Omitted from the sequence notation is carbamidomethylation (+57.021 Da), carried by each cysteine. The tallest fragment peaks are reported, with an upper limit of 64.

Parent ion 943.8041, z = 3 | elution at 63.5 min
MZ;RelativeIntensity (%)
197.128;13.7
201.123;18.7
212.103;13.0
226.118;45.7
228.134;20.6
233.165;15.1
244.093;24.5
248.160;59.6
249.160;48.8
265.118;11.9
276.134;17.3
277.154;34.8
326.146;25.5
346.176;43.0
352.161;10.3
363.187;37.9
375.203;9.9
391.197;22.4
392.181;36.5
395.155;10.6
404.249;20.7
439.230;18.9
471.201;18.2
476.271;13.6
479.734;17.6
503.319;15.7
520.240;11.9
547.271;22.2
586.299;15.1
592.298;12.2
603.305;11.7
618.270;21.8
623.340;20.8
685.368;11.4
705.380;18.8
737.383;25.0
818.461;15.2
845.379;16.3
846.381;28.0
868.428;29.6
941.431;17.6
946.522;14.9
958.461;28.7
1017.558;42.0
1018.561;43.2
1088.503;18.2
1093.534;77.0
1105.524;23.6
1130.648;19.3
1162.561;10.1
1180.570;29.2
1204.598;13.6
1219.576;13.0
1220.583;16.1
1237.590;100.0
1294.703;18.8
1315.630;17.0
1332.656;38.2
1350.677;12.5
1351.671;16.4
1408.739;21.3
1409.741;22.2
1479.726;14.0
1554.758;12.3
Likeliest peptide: LYNEPNNLFVAGFIGSPQMNFIDTK (confident)
Elemental formula: C130H193N31O38S | Theoretical neutral mass: 2828.3844 Da | Precursor error: +2.2 ppm | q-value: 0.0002 | Residues whose order the peaks leave open: L1-Y2, P5-N7, P17-Q18, T24-K25
Labelled peaks: 212.103 = internal PN, 226.118 = internal PQ, 228.134 = internal NL, 244.093 = internal NE, 248.160 = y2, 249.160 = a2, 276.134 = internal AGF, 277.154 = b2, 326.146 = internal PNN, 363.187 = y3, 375.203 = internal NLF, 391.197 = b3, 439.230 = internal PNNL, 471.201 = internal PQMN, 476.271 = y4, 520.240 = b4, 547.271 = y9(2+), 586.299 = internal PNNLF, 618.270 = internal PQMNF, 623.340 = y5, 685.368 = internal PNNLFV, 737.383 = y6, 845.379 = b7, 868.428 = y7, 941.431 = b8-NH3, 958.461 = b8, 1088.503 = b9-NH3, 1093.534 = y9, 1105.524 = b9, 1162.561 = y10-H2O, 1180.570 = y10, 1204.598 = b10, 1219.576 = y11-H2O, 1220.583 = y11-H2O+i, 1237.590 = y11, 1315.630 = b12-NH3, 1332.656 = b12, 1350.677 = y12, 1351.671 = y12+i, 1479.726 = b13, 1554.758 = y14

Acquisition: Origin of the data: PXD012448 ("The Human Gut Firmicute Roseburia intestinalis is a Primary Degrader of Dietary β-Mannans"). The sample was taken from Roseburia intestinalis L1-82. Peptides were generated by digestion with trypsin. Fragmentation: HCD; instrument: Q Exactive.